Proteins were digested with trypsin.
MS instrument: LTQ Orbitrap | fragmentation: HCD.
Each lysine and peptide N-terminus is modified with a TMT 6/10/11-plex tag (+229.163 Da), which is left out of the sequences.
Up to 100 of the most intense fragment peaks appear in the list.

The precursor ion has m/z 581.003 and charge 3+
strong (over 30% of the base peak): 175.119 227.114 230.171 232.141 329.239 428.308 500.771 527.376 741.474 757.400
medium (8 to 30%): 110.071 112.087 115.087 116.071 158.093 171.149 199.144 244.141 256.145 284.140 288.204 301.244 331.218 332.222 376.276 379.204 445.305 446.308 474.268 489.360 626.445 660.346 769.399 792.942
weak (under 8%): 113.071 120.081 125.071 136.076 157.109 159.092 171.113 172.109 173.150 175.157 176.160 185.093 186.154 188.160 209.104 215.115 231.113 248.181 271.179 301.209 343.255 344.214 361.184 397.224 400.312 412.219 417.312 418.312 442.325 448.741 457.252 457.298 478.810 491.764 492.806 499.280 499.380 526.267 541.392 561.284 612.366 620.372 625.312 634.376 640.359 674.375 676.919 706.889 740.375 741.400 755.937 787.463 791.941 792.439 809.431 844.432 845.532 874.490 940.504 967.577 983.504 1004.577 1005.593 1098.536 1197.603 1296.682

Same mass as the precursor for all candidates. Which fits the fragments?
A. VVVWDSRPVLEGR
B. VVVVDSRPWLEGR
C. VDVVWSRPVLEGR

B fits best. The counts of b and y ions that match are 9 for A, 17 for B and 7 for C.

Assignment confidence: very high
Annotation: 500.77 [y8++] | 230.17 [tag ion] | 757.40 [y6+] | 232.14 [y2+] | 428.31 [b2+] | 329.24 [b1+] | 741.47 [b5+] | 527.38 [b3+] | 175.12 [y1+] | 301.24 [a1+] | 112.09 [Imm-R-NH3] | 284.14 [int(PW)] | 158.09 [y1-NH3+] | 660.35 [y5+] | 244.14 [int(SR)] | 171.15 [int(VV-CO)] | 626.45 [b4+] | 474.27 [y4+] | 256.15 [int(PW-CO)] | 199.14 [int(VV)] | 379.20 [y6++] | 983.50 [y8-NH3+] | 361.18 [y3+] | 215.12 [y2-NH3+] | 1197.60 [y10-NH3+] | 706.89 [y12++] | 159.09 [Imm-W] | 397.22 [int(PWL)] | 1098.54 [y9-NH3+] | 400.31 [a2+] | 526.27 [int(PWLE)] | 740.38 [y6-NH3+] | 457.25 [y7++] | 448.74 [y7-NH3++] | 492.81 [b7++] | 157.11 [y1-H2O+] | 499.38 [a3+] | 967.58 [b7-NH3+] | 1296.68 [y11-NH3+] | 634.38 [b9++] | 491.76 [y8-H2O++]